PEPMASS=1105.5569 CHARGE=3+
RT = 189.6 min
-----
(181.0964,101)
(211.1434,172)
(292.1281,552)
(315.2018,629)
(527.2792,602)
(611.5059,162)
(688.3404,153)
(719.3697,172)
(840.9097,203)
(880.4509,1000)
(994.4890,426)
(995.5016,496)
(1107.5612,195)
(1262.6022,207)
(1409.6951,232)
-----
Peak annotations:
  315.2018 y3
  527.2792 y5
  880.4509 y9
  994.4890 y10
  1107.5612 y11
  292.1281 b2
Matches:
- YQTNQAQGASIVYQQLIETALNPAGQPDPAK (prob. 60%)
- other (prob. 40%)
Observed mass: 3313.649 Da

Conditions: Taxonomy: Pseudomonas aeruginosa PAO1. Recorded for this sample: material: cells; medium: M9 minimal medium; time: 16 h (mid-log phase). Proteins were proteolysed with trypsin. The mass spectrometer used for acquisition was Q Exactive.